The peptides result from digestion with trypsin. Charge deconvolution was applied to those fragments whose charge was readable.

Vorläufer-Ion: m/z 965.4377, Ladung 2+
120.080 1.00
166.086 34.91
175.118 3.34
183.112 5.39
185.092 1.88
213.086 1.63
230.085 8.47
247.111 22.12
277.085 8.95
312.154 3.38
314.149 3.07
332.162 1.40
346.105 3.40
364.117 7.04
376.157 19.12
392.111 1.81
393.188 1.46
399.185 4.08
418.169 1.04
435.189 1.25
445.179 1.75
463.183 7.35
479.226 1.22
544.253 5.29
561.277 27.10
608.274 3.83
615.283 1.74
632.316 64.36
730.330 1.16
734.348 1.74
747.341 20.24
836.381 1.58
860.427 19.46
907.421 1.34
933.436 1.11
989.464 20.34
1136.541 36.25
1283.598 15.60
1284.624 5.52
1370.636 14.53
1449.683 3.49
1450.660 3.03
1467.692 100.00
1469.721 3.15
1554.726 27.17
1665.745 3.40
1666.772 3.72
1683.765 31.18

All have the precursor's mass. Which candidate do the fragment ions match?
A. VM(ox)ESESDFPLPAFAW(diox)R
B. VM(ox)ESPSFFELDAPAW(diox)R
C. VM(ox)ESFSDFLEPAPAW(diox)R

Candidate B.

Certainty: strong
Annotated peaks: y1 (175.118), y2 (393.188), y4 (561.277), y5 (632.316), y6 (747.341), y7 (860.427), y8 (989.464), y9 (1136.541), y10 (1283.598), y11 (1370.636), y12 (1467.692), y12++ (734.348), y13 (1554.726), y14 (1683.765), b2 (247.111), b3 (376.157), b4 (463.183), y4-NH3 (544.253), y5-NH3 (615.283), y12-H2O (1449.683), y12-NH3 (1450.660), y14-H2O (1665.745), b2-CH4SO (183.112), b3-CH4SO (312.154), b4-CH4SO (399.185), b4-H2O (445.179), a4 (435.189), precursor-CH4SO++ (933.436), SP internal (185.092), M(ox)E internal (277.085), PSF-H2O internal (314.149), PSF internal (332.162), M(ox)ES-H2O internal (346.105), M(ox)ES internal (364.117), PSFF internal (479.226), PSFFE internal (608.274), imm(F) (120.080)